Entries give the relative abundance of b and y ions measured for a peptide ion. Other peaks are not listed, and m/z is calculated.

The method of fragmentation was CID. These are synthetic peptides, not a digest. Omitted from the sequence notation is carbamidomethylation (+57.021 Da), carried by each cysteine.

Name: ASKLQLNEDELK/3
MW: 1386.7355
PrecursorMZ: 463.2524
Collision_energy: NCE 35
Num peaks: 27
147.113 7 y(1)
159.076 10 b(2)
260.197 14 y(2)
264.661 3 b(5)²⁺
287.171 3 b(3)
317.158 3 y(5)²⁺
321.203 10 b(6)²⁺
374.180 14 y(6)²⁺
378.224 14 b(7)²⁺
389.239 14 y(3)
400.255 3 b(4)
430.722 24 y(7)²⁺
442.745 38 b(8)²⁺
494.751 7 y(8)²⁺
500.259 7 b(9)²⁺
504.266 24 y(4)
528.314 24 b(5)
551.293 14 y(9)²⁺
564.780 41 b(10)²⁺
615.340 100 y(10)²⁺
621.322 28 b(11)²⁺
633.309 34 y(5)
641.398 17 b(6)
658.856 48 y(11)²⁺
747.352 31 y(6)
755.441 3 b(7)
860.436 7 y(7)

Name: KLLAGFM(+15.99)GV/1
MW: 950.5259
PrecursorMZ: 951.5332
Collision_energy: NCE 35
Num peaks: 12
322.143 10 y(3)
355.270 3 b(3)
426.307 30 b(4)
469.212 8 y(4)
483.329 16 b(5)
526.233 10 y(5)
597.270 44 y(6)
630.397 100 b(6)
710.354 43 y(7)
777.433 55 b(7)
823.438 31 y(8)
834.454 24 b(8)

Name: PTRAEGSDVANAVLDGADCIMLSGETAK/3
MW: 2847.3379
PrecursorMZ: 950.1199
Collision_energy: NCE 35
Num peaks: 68
296.650 2 y(6)²⁺
319.198 8 y(3)
353.193 1 y(7)²⁺
355.209 7 b(3)
407.688 8 b(8)²⁺
418.713 1 y(8)²⁺
426.246 7 b(4)
448.240 10 y(4)
457.222 3 b(9)²⁺
475.255 2 y(9)²⁺
492.741 10 b(10)²⁺
505.262 47 y(5)
549.762 10 b(11)²⁺
555.289 20 b(5)
585.281 60 b(12)²⁺
592.294 97 y(6)
612.310 7 b(6)
634.815 32 b(13)²⁺
648.302 4 y(12)²⁺
676.813 13 y(13)²⁺
691.357 27 b(14)²⁺
699.342 11 b(7)
705.378 77 y(7)
734.326 8 y(14)²⁺
748.871 71 b(15)²⁺
777.381 13 b(16)²⁺
790.868 25 y(15)²⁺
812.900 43 b(17)²⁺
814.369 41 b(8)
836.418 100 y(8)
840.403 16 y(16)²⁺
870.413 73 b(18)²⁺
875.921 15 y(17)²⁺
913.437 31 b(9)
932.943 53 y(18)²⁺
968.461 3 y(19)²⁺
984.474 29 b(10)
1006.971 31 b(20)²⁺
1017.995 6 y(20)²⁺
1072.491 55 b(21)²⁺
1075.509 5 y(21)²⁺
1098.517 22 b(11)
1109.533 53 y(10)
1119.025 6 y(22)²⁺
1129.033 44 b(22)²⁺
1147.536 4 y(23)²⁺
1169.555 17 b(12)
1172.549 64 b(23)²⁺
1201.060 20 b(24)²⁺
1212.057 3 y(24)²⁺
1224.560 94 y(11)
1247.575 5 y(25)²⁺
1265.581 55 b(25)²⁺
1268.623 35 b(13)
1295.597 33 y(12)
1316.105 10 b(26)²⁺
1325.626 6 y(26)²⁺
1351.623 35 b(27)²⁺
1352.618 75 y(13)
1376.150 2 y(27)²⁺
1381.707 15 b(14)
1467.645 71 y(14)
1496.734 13 b(15)
1580.729 49 y(15)
1624.792 2 b(17)
1679.798 9 y(16)
1739.819 5 b(18)
1750.835 2 y(17)

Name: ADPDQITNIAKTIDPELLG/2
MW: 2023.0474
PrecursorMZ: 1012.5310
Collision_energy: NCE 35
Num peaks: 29
527.210 2 b(5)
528.303 23 y(5)
640.294 6 b(6)
642.364 1 y(12)²⁺
643.330 8 y(6)
741.341 3 b(7)
748.883 2 b(14)²⁺
749.430 2 y(14)²⁺
756.414 2 y(7)
797.410 2 b(15)²⁺
855.384 4 b(8)
857.461 4 y(8)
861.931 15 b(16)²⁺
918.473 61 b(17)²⁺
919.499 32 y(17)²⁺
968.468 15 b(9)
975.015 100 b(18)²⁺
977.012 3 y(18)²⁺
985.556 8 y(9)
1039.505 7 b(10)
1056.594 13 y(10)
1167.600 6 b(11)
1169.678 3 y(11)
1268.648 4 b(12)
1283.721 3 y(12)
1381.732 21 b(13)
1384.768 5 y(13)
1496.759 38 b(14)
1497.852 36 y(14)

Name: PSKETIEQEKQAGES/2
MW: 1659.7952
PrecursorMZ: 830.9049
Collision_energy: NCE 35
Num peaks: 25
313.187 3 b(3)
442.230 5 b(4)
491.210 3 y(5)
543.277 3 b(5)
559.770 2 y(10)²⁺
585.804 2 b(10)²⁺
619.305 10 y(6)
649.833 9 b(11)²⁺
656.361 14 b(6)
685.352 29 b(12)²⁺
713.862 16 b(13)²⁺
738.862 10 y(13)²⁺
748.347 6 y(7)
778.384 100 b(14)²⁺
782.378 6 y(14)²⁺
785.404 13 b(7)
876.406 5 y(8)
913.463 6 b(8)
1005.448 14 y(9)
1042.505 10 b(9)
1118.532 4 y(10)
1170.600 7 b(10)
1219.580 7 y(11)
1298.659 3 b(11)
1348.623 4 y(12)

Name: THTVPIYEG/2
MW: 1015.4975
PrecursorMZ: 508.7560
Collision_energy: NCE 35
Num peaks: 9
205.082 4 y(2)
368.145 8 y(3)
406.719 9 b(7)²⁺
439.230 13 b(4)
471.240 100 b(8)²⁺
481.229 3 y(4)
578.282 12 y(5)
649.367 16 b(6)
812.430 19 b(7)

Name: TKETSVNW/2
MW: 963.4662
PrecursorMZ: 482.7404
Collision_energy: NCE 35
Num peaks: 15
205.097 52 y(1)
230.150 25 b(2)
319.140 90 y(2)
359.193 11 b(3)
380.695 27 b(7)²⁺
418.208 13 y(3)
432.217 3 y(7)²⁺
460.240 100 b(4)
505.241 35 y(4)
547.272 14 b(5)
606.288 10 y(5)
646.341 90 b(6)
735.331 41 y(6)
760.384 97 b(7)
863.426 2 y(7)

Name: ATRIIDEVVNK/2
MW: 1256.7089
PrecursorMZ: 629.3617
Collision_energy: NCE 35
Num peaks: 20
261.156 20 y(2)
329.193 4 b(3)
360.224 14 y(3)
442.277 3 b(4)
449.753 6 b(8)²⁺
459.293 19 y(4)
499.287 2 b(9)²⁺
543.319 2 y(9)²⁺
555.361 12 b(5)
556.309 6 b(10)²⁺
588.335 69 y(5)
593.843 2 y(10)²⁺
670.388 100 b(6)
703.362 7 y(6)
799.431 38 b(7)
816.446 3 y(7)
898.499 52 b(8)
929.530 7 y(8)
997.568 78 b(9)
1111.611 21 b(10)

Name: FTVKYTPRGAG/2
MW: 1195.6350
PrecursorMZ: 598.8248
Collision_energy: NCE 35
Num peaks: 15
249.123 3 b(2)
348.192 1 b(3)
425.233 22 y(8)²⁺
457.252 16 y(5)
474.767 25 y(9)²⁺
476.287 5 b(4)
497.279 7 b(8)²⁺
525.790 13 b(9)²⁺
558.299 37 y(6)
561.309 8 b(10)²⁺
639.350 11 b(5)
721.363 100 y(7)
740.398 6 b(6)
849.458 31 y(8)
948.526 8 y(9)

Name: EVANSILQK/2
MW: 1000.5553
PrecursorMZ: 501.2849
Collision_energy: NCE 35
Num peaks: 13
147.113 21 y(1)
229.118 17 b(2)
275.171 42 y(2)
300.155 8 b(3)
351.711 17 y(6)²⁺
387.229 46 y(7)²⁺
388.255 100 y(3)
414.198 8 b(4)
588.372 100 y(5)
614.314 8 b(6)
702.414 46 y(6)
773.452 79 y(7)
855.457 8 b(8)

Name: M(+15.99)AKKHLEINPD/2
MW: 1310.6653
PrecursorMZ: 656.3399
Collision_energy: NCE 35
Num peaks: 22
219.080 2 b(2)
231.098 40 y(2)
345.140 10 y(3)
347.175 4 b(3)
363.210 1 b(6)²⁺
427.731 2 b(7)²⁺
458.225 2 y(4)
475.270 10 b(4)
484.273 6 b(8)²⁺
541.295 100 b(9)²⁺
547.304 22 y(9)²⁺
582.822 2 y(10)²⁺
587.267 7 y(5)
589.821 24 b(10)²⁺
700.351 2 y(6)
725.413 9 b(6)
837.410 12 y(7)
854.455 9 b(7)
965.505 5 y(8)
967.539 30 b(8)
1081.582 54 b(9)
1093.600 1 y(9)

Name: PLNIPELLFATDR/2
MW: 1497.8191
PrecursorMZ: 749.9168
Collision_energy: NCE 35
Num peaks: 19
325.187 18 b(3)
391.194 2 y(3)
438.271 19 b(4)
462.231 3 y(4)
531.285 2 y(9)²⁺
609.299 6 y(5)
664.366 2 b(6)
701.390 2 y(12)²⁺
722.383 6 y(6)
777.451 2 b(7)
835.467 2 y(7)
890.535 3 b(8)
964.510 3 y(8)
1037.603 2 b(9)
1061.563 100 y(9)
1108.640 1 b(10)
1174.647 5 y(10)
1288.690 10 y(11)
1324.715 2 b(12)

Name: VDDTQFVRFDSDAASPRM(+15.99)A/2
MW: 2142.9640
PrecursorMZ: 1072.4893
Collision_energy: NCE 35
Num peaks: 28
490.244 3 y(4)
577.276 2 y(5)
648.313 2 y(6)
655.804 67 b(11)²⁺
706.304 1 b(6)
719.350 44 y(7)
719.841 9 y(13)²⁺
784.355 1 b(14)²⁺
793.375 1 y(14)²⁺
834.377 2 y(8)
857.404 35 y(15)²⁺
876.397 100 b(16)²⁺
907.928 85 y(16)²⁺
921.409 44 y(9)
954.448 11 b(17)²⁺
961.474 6 b(8)
965.442 100 y(17)²⁺
1022.955 3 y(18)²⁺
1027.965 7 b(18)²⁺
1036.436 14 y(10)
1108.542 3 b(9)
1183.505 4 y(11)
1223.569 73 b(10)
1310.601 2 b(11)
1425.628 93 b(12)
1496.665 3 b(13)
1567.702 4 b(14)
1654.734 7 b(15)

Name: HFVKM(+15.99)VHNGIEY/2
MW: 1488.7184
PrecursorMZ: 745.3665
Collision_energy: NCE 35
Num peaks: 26
285.135 50 b(2)
311.124 3 y(2)
366.669 27 y(6)²⁺
384.203 14 b(3)
448.234 1 b(7)²⁺
481.229 1 y(4)
505.255 11 b(8)²⁺
512.298 5 b(4)
533.766 11 b(9)²⁺
553.769 3 y(9)²⁺
590.308 75 b(10)²⁺
595.272 8 y(5)
654.830 100 b(11)²⁺
659.333 2 b(5)
676.837 24 y(11)²⁺
732.331 20 y(6)
758.402 14 b(6)
831.400 19 y(7)
895.461 37 b(7)
978.435 17 y(8)
1009.504 8 b(8)
1066.525 2 b(9)
1106.530 26 y(9)
1179.609 7 b(10)
1205.598 47 y(10)
1352.667 7 y(11)